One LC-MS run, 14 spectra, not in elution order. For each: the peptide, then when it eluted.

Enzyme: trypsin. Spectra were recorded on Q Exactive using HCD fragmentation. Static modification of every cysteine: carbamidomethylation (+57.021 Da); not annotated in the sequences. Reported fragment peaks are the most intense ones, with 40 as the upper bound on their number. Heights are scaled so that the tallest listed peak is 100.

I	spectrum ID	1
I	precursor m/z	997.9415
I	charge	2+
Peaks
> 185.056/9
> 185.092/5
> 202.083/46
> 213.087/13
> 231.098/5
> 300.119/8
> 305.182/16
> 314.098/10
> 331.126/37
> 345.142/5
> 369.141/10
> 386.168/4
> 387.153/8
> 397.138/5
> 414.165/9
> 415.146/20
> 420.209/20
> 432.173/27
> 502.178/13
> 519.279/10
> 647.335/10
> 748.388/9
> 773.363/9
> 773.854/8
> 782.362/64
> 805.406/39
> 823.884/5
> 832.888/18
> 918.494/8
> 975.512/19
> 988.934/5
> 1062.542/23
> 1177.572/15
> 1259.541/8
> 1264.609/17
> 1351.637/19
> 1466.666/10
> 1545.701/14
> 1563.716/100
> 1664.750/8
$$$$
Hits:
* SNETPDSSDSGLGTQVDGTK (99%)
Explained peaks: b2-NH3 = 185.056, int PD-CO = 185.092, b2 = 202.083, int PD = 213.087, int ET = 231.098, int PDS = 300.119, y3 = 305.182, b3-NH3 = 314.098, b3 = 331.126, int NET = 345.142, int PDSS = 387.153, b4-H2O = 414.165, b4-NH3 = 415.146, y4 = 420.209, b4 = 432.173, int PDSSD = 502.178, y5 = 519.279, y6 = 647.335, y7 = 748.388, y16-H2O++ = 773.363, y16-NH3++ = 773.854, y16++ = 782.362, y8 = 805.406, y17-H2O++ = 823.884, y17++ = 832.888, y9 = 918.494, y10 = 975.512, p-H2O++ = 988.934, y11 = 1062.542, y12 = 1177.572, y13 = 1264.609, y14 = 1351.637, y15 = 1466.666, y16-H2O = 1545.701, y16 = 1563.716, y17 = 1664.750
Elution time: 59.8 minutes

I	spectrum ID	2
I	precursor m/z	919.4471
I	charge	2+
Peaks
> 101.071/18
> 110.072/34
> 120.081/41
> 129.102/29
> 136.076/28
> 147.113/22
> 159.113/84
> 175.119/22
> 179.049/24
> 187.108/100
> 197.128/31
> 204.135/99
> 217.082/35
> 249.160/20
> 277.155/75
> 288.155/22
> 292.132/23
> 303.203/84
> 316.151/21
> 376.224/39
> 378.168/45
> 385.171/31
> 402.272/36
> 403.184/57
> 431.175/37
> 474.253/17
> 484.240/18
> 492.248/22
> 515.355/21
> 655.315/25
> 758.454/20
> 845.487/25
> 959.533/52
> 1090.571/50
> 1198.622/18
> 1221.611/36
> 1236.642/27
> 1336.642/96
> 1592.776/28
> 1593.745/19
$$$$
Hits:
* SVTDVDMMNSGWLVVGK (99%)
Explained peaks: y1-H2O = 129.102, y1 = 147.113, a2 = 159.113, b2 = 187.108, y2 = 204.135, int TD = 217.082, b3 = 288.155, y3 = 303.203, int VTD = 316.151, b4-H2O = 385.171, y4 = 402.272, b4 = 403.184, int TDVD = 431.175, b5-H2O = 484.240, y5 = 515.355, y7 = 758.454, y8 = 845.487, y9 = 959.533, y10 = 1090.571, y11 = 1221.611, y12 = 1336.642
Elution time: 167.1 minutes

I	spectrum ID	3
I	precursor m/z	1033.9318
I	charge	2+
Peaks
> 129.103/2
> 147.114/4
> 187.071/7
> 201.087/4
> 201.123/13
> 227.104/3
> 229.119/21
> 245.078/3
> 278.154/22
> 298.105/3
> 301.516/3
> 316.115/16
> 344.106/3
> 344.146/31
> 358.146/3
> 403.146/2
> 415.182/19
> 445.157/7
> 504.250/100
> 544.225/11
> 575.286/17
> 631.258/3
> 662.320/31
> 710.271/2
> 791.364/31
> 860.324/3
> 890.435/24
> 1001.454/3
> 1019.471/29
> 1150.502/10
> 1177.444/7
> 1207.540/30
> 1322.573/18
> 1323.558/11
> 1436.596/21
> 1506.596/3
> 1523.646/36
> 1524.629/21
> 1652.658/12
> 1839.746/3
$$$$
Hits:
* VEDAESNDGMEVESAPEMK (99%)
Explained peaks: y1-H2O = 129.103, y1 = 147.114, int DA = 187.071, int AE = 201.087, a2 = 201.123, int PE = 227.104, b2 = 229.119, int ED = 245.078, y2 = 278.154, int EDA-H2O = 298.105, int EDA = 316.115, b3 = 344.146, int PEM = 358.146, int DAES = 403.146, b4 = 415.182, int EDAE = 445.157, y4 = 504.250, b5 = 544.225, y5 = 575.286, b6 = 631.258, y6 = 662.320, y7 = 791.364, b8 = 860.324, y8 = 890.435, y9-H2O = 1001.454, y9 = 1019.471, y10 = 1150.502, b11 = 1177.444, y11 = 1207.540, y12 = 1322.573, y13 = 1436.596, y14-NH3 = 1506.596, y14 = 1523.646, y15 = 1652.658
Elution time: 79.7 minutes

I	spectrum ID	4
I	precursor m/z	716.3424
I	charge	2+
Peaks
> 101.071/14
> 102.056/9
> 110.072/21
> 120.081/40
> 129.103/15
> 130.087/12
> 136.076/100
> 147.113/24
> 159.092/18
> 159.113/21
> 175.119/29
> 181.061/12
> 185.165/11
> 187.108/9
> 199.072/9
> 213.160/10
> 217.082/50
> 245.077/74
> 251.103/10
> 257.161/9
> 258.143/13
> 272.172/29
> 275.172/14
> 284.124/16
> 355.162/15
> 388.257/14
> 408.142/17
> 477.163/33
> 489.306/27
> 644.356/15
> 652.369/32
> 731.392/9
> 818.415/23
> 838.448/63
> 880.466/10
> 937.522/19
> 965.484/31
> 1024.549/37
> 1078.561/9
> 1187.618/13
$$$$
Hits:
* DEYSVWYTLQK (99%)
Explained peaks: Imm-Q = 101.071, Imm-E = 102.056, y1-H2O = 129.103, y1-NH3 = 130.087, Imm-Y = 136.076, y1 = 147.113, Imm-W = 159.092, int SV-CO = 159.113, int SV = 187.108, a2 = 217.082, b2 = 245.077, int YS = 251.103, y2-H2O = 257.161, y2-NH3 = 258.143, y2 = 275.172, y3 = 388.257, b3 = 408.142, b4-H2O = 477.163, y4 = 489.306, y5 = 652.369, y6 = 838.448, y7 = 937.522, y8 = 1024.549, y9 = 1187.618
Probable co-eluting peptide: APDALFSSPPQFR (2+, m/z 716.86): y1 = 175.119, b3 = 284.124, b4 = 355.162, y5 = 644.356, y7 = 818.415, y8 = 965.484
Elution time: 133.0 minutes

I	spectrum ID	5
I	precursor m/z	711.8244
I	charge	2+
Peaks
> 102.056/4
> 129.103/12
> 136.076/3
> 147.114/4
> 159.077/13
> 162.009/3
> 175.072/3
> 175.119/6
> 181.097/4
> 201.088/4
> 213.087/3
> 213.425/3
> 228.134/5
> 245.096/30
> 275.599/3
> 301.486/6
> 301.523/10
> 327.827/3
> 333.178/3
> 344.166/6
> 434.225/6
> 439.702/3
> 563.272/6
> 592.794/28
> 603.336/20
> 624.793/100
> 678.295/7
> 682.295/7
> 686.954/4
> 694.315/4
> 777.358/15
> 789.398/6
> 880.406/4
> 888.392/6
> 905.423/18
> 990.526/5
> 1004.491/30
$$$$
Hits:
* SSPM(ox)VQVDETGEK (99%)
Explained peaks: Imm-E = 102.056, y1-H2O = 129.103, y1 = 147.114, int TG = 159.077, b2 = 175.072, int VQ = 228.134, int PM(ox) = 245.096, y3 = 333.178, int PM(ox)V = 344.166, y4 = 434.225, y5 = 563.272, y11-CH4SO++ = 592.794, y11++ = 624.793, y6 = 678.295, y7 = 777.358, y8-NH3 = 888.392, y8 = 905.423, y9 = 1004.491
Elution time: 48.8 minutes

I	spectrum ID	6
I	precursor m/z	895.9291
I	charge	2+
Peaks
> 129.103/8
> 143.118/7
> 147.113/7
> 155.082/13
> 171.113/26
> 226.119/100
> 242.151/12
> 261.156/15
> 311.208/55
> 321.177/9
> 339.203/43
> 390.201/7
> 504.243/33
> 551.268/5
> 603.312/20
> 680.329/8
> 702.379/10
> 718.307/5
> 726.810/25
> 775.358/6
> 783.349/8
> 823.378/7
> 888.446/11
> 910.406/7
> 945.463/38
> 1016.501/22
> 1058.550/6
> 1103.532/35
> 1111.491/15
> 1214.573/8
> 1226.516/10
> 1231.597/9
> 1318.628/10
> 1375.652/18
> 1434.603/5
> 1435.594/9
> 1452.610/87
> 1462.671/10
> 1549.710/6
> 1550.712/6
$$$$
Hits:
* VAASSGSQSAGGEVVNENK (99%)
Explained peaks: y1-H2O = 129.103, a2 = 143.118, y1 = 147.113, b2 = 171.113, b3 = 242.151, y2 = 261.156, y3 = 390.201, y4 = 504.243, y5 = 603.312, y6 = 702.379, b9 = 775.358, y8 = 888.446, y9 = 945.463, y10 = 1016.501, y11 = 1103.532, y12-NH3 = 1214.573, y12 = 1231.597, y13 = 1318.628, y14 = 1375.652, y15 = 1462.671, y16 = 1549.710, y16 M+1 = 1550.712
Elution time: 41.3 minutes

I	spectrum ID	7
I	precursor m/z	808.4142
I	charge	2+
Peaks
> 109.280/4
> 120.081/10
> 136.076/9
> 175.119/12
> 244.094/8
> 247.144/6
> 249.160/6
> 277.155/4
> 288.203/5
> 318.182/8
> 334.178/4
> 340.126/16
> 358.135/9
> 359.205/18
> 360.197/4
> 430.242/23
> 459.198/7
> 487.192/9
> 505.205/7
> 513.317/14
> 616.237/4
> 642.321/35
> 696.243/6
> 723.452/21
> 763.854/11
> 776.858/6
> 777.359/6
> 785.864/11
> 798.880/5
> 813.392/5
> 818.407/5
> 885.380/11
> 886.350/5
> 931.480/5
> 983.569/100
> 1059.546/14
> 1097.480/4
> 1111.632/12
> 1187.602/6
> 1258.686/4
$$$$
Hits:
* ENNFQPYPLPQIR (99%)
Explained peaks: Imm-F = 120.081, Imm-Y = 136.076, y1 = 175.119, b2 = 244.094, y2 = 288.203, b3-H2O = 340.126, b3 = 358.135, b4-H2O = 487.192, b4 = 505.205, y4 = 513.317, b5-NH3 = 616.237, y6 = 723.452, y8 = 983.569, y9 = 1111.632, y10 = 1258.686
Elution time: 133.5 minutes

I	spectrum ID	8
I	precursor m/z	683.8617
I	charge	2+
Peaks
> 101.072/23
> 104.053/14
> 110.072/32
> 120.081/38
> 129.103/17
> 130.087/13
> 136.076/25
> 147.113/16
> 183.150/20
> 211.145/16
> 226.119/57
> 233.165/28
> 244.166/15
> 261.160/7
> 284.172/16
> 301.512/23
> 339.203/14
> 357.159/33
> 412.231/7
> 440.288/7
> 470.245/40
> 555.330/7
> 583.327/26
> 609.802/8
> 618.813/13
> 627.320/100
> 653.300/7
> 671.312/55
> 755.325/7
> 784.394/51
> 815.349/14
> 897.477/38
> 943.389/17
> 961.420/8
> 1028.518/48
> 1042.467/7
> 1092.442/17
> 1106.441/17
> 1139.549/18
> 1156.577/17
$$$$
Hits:
* IPQMLIGSDQHK (99%)
Explained peaks: Imm-Q = 101.072, Imm-M = 104.053, Imm-H = 110.072, y1-H2O = 129.103, y1-NH3 = 130.087, y1 = 147.113, a2 = 183.150, b2 = 211.145, int PQ = 226.119, y2 = 284.172, b3 = 339.203, int PQM = 357.159, y3 = 412.231, b4 = 470.245, a5 = 555.330, b5 = 583.327, y11-NH3++ = 618.813, y11++ = 627.320, y6-H2O = 653.300, y6 = 671.312, y7 = 784.394, y8 = 897.477, y9 = 1028.518, y10-NH3 = 1139.549, y10 = 1156.577
Elution time: 85.2 minutes

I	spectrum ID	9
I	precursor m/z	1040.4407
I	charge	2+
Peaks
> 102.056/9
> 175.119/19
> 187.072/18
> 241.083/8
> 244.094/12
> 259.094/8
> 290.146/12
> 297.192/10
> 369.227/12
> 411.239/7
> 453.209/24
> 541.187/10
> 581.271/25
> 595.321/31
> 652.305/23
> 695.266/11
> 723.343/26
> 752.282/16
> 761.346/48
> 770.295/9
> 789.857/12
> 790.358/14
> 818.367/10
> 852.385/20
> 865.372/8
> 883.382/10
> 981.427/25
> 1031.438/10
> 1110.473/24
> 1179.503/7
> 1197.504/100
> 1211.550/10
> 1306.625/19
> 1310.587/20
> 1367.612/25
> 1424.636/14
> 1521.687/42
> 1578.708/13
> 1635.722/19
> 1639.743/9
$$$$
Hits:
* EEGEGGPGGISEEEAAQYDR (99%)
Explained peaks: a1 = 102.056, y1 = 175.119, int EG = 187.072, b2-H2O = 241.083, int GEG = 244.094, b2 = 259.094, y2 = 290.146, y3 = 453.209, b6-H2O = 541.187, y4 = 581.271, y5 = 652.305, b8-H2O = 695.266, y6 = 723.343, b9-H2O = 752.282, y14++ = 761.346, b9 = 770.295, y15++ = 789.857, y15++ M+1 = 790.358, y16++ = 818.367, y7 = 852.385, b10-H2O = 865.372, b10 = 883.382, y8 = 981.427, p-H2O++ = 1031.438, y9 = 1110.473, y10-H2O = 1179.503, y10 = 1197.504, y11 = 1310.587, y12 = 1367.612, y13 = 1424.636, y14 = 1521.687, y15 = 1578.708, y16 = 1635.722
Elution time: 76.4 minutes

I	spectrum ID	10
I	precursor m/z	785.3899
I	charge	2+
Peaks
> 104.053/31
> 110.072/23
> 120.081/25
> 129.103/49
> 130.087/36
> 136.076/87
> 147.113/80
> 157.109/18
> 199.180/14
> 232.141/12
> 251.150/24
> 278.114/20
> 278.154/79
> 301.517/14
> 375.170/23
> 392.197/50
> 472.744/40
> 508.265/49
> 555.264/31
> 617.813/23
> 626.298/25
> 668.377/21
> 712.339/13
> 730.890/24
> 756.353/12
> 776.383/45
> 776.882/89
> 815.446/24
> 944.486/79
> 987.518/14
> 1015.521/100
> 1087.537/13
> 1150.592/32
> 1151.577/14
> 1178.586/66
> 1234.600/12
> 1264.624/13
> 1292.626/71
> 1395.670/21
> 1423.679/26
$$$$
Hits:
* RPATELFEAYNMK (99%)
Explained peaks: Imm-M = 104.053, Imm-F = 120.081, y1-H2O = 129.103, y1-NH3 = 130.087, Imm-Y = 136.076, y1 = 147.113, int YN = 278.114, y2 = 278.154, y3-NH3 = 375.170, y3 = 392.197, b8++ = 472.744, b9++ = 508.265, y4 = 555.264, y5 = 626.298, b6 = 668.377, b12++ = 712.339, p-H2O++ = 776.383, p-NH3++ = 776.882, b7 = 815.446, b8 = 944.486, b9 = 1015.521, a10 = 1150.592, b10 = 1178.586, b11 = 1292.626, y12-H2O = 1395.670, b12 = 1423.679
Elution time: 105.9 minutes

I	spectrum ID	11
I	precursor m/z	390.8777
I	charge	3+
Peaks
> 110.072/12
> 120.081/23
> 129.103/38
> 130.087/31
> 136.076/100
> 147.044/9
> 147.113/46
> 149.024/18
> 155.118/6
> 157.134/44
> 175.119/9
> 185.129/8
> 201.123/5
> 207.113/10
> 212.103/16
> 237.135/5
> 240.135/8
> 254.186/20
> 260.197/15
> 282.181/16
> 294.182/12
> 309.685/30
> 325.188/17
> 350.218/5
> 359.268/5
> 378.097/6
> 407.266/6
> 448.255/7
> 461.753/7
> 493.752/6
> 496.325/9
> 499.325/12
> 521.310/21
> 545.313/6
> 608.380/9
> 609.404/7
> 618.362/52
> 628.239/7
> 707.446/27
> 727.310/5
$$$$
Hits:
* ALDDM(ox)IHVLK (99%)
Explained peaks: Imm-H = 110.072, y1-H2O = 129.103, y1-NH3 = 130.087, y1 = 147.113, a2 = 157.134, b2 = 185.129, y2 = 260.197, int IHV = 350.218, y3 = 359.268, int DDM(ox) = 378.097, y8-CH4SO++ = 461.753, y8++ = 493.752, y4 = 496.325, y5 = 609.404
Elution time: 89.3 minutes

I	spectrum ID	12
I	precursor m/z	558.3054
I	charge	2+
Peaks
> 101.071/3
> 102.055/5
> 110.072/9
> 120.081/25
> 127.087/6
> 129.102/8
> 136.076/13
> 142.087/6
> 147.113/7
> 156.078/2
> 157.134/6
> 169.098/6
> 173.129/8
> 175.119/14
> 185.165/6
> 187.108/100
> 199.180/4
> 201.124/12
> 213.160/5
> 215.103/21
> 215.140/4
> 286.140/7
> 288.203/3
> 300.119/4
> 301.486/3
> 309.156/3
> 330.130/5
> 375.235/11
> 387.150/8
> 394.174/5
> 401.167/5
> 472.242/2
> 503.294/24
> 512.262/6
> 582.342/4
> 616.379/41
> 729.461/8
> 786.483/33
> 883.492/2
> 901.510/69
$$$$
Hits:
* DVDGLLQSLR (99%)
Explained peaks: Imm-Q = 101.071, int SL-CO = 173.129, y1 = 175.119, a2 = 187.108, int SL = 201.124, b2 = 215.103, int DGL = 286.140, y2 = 288.203, b3 = 330.130, y3 = 375.235, b4 = 387.150, y4 = 503.294, y5 = 616.379, y6 = 729.461, y7 = 786.483, y8 = 901.510
Elution time: 148.5 minutes

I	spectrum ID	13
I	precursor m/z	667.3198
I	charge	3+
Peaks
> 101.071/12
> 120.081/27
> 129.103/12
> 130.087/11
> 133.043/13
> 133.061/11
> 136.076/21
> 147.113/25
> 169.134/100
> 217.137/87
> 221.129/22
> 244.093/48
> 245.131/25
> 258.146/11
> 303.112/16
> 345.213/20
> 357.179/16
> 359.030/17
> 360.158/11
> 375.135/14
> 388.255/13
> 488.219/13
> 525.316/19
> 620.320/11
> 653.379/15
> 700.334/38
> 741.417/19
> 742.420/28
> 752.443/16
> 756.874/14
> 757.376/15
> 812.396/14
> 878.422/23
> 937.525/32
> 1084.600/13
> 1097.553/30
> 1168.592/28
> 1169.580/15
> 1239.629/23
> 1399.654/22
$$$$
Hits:
* LMDQICAACGQVQHLQK (99%)
Explained peaks: Imm-Q = 101.071, y1-H2O = 129.103, y1-NH3 = 130.087, Imm-C(cam) = 133.043, y1 = 147.113, a2 = 217.137, int DQ = 244.093, b2 = 245.131, y2-NH3 = 258.146, int CAA = 303.112, int DQI = 357.179, b3 = 360.158, int MDQ = 375.135, y3 = 388.255, b4 = 488.219, y4 = 525.316, y11++ = 620.320, y5 = 653.379, y12++ = 700.334, y6 = 752.443, y13++ = 756.874, y13++ M+1 = 757.376, y14-NH3++ = 812.396, y15++ = 878.422, y8 = 937.525, y9 = 1097.553, y10 = 1168.592, y11 = 1239.629, y12 = 1399.654
Elution time: 99.9 minutes

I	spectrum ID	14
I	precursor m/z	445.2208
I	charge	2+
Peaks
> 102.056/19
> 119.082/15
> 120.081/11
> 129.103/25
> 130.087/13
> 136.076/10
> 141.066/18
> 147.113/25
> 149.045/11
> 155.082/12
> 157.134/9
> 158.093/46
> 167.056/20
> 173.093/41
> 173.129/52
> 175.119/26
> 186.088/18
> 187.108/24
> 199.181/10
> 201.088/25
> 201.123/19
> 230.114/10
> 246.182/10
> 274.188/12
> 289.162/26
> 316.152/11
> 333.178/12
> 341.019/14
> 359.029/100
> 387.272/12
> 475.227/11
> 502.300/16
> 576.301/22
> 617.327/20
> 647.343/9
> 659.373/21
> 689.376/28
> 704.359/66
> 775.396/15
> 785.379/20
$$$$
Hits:
* NANTNEVK (95%)
Explained peaks: Imm-E = 102.056, y1-H2O = 129.103, y1-NH3 = 130.087, y1 = 147.113, a2 = 158.093, b2 = 186.088, y2 = 246.182, y6 = 704.359, y7 = 775.396
Elution time: 37.6 minutes